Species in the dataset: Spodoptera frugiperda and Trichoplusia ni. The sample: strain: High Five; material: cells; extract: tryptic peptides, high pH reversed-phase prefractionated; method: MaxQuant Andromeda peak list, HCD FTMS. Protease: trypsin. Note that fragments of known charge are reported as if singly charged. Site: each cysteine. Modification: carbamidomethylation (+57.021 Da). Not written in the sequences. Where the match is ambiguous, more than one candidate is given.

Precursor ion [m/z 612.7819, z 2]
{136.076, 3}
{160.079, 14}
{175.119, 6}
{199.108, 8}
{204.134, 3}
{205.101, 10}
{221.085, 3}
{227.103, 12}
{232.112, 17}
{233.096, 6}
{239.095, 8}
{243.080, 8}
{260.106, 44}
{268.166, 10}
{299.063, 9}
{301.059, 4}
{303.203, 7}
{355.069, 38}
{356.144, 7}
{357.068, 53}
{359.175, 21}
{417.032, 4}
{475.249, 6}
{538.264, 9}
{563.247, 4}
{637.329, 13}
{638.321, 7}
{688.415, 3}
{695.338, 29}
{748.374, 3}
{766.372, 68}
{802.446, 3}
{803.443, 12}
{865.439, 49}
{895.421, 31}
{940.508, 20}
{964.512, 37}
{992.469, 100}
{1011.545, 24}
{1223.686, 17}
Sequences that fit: {"MTPEEVEAYR": "99%"}
PTMs: none
Molecular formula: C52H81N13O19S
Error: +0.0 ppm
Precursor neutral mass: 1223.549 Da
Fragment ions: 136.076: immonium Y, 175.119: y1, 205.101: a2, 233.096: b2, 356.144: internal PEE, 538.264: y4, 637.329: y5, 748.374: y6-H2O, 766.372: y6, 895.421: y7, 992.469: y8